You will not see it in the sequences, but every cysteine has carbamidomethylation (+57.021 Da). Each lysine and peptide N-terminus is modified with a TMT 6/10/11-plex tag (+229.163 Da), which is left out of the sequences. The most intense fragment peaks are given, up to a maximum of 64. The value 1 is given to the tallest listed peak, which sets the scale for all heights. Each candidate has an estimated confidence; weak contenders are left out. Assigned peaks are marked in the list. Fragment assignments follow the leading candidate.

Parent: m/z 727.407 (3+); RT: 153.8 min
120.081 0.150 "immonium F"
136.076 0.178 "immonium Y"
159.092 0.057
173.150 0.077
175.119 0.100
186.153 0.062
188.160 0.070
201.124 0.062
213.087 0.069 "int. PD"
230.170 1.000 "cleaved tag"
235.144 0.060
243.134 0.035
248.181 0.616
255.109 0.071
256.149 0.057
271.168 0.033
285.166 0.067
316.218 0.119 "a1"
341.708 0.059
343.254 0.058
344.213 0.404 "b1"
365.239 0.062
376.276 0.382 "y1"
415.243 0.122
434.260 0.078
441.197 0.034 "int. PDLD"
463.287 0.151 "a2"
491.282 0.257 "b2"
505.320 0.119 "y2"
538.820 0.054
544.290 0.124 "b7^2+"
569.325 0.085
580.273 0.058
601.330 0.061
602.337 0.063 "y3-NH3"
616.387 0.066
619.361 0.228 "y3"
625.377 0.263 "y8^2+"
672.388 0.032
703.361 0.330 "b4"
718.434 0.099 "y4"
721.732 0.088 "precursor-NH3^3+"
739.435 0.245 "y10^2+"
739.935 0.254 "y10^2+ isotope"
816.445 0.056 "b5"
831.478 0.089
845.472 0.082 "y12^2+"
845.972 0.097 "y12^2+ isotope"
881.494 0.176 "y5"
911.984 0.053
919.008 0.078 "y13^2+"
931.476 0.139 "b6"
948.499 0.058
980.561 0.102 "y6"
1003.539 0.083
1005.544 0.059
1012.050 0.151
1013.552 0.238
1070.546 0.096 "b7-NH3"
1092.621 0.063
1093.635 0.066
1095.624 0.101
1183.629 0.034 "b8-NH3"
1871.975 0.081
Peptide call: NFPDLDRIVYVNEK [0.99]
Modified residues: only the fixed ones | Cleavages seen: 12 of 13 | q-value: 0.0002 | Source protein: Carboxypeptidase E (CPE, P16870) | Position in protein: 190-203 | Measured neutral mass: 2179.199 Da | Residues the ladder does not order: P3-D4

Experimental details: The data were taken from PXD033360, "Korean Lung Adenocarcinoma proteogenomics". The sample was obtained from Homo sapiens. Sample details: material: lung tissue; clinical group: never-smoker lung adenocarcinoma without EGFR or ALK alteration; extract: tryptic peptides, high-pH reversed-phase fraction, global proteome; fraction: 3. Protease used: trypsin. Acquisition details: instrument Q Exactive, fragmentation HCD.